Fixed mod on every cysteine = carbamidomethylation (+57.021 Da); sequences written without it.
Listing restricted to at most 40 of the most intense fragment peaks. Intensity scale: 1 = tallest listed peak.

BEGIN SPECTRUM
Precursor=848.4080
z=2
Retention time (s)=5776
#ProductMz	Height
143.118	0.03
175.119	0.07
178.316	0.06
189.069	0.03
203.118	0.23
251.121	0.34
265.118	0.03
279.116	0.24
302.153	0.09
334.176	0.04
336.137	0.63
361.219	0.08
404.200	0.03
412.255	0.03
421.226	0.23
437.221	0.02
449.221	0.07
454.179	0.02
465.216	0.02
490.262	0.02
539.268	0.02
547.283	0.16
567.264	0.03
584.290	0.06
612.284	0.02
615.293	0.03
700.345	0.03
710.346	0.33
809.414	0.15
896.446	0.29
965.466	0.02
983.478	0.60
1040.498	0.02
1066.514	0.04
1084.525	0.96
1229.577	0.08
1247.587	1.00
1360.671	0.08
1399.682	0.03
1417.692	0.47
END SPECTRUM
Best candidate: FMGLYTSSVYGESVR (0.99)
Modified residues: none | Calculated monoisotopic mass: 1694.7974 Da | Precursor mass error: +2.4 ppm | Intensity explained: 93% | Bonds covered: 12 of 14 | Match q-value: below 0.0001
Fragment annotation: y1 = 175.119, int(MG) = 189.069, a2 = 251.121, int(YT) = 265.118, b2 = 279.116, int(MGL) = 302.153, int(GLY) = 334.176, b3 = 336.137, y3 = 361.219, a4 = 421.226, b4 = 449.221, int(MGLY) = 465.216, y4 = 490.262, y5 = 547.283, a5 = 584.290, b5 = 612.284, y11-H2O++ = 615.293, y13-H2O++ = 700.345, y6 = 710.346, y7 = 809.414, y8 = 896.446, y9-H2O = 965.466, y9 = 983.478, y10-H2O = 1066.514, y10 = 1084.525, y11-H2O = 1229.577, y11 = 1247.587, y12 = 1360.671, y13-H2O = 1399.682, y13 = 1417.692

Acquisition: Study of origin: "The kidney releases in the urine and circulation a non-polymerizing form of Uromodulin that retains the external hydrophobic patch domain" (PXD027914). The study asks whether a non-polymerizing form of uromodulin that keeps the external hydrophobic patch (THP+EHP) exists in urine and serum. Uromodulin was immunoprecipitated from human urine (after removing polymerizing THP) or from serum and digested with trypsin or chymotrypsin to map its C terminus by LC-MS/MS with different fragmentation modes. The sample: organism: Homo sapiens; method: Orbitrap Fusion Lumos, trypsin digest, EThcD. Digested with trypsin. Acquired with HCD fragmentation.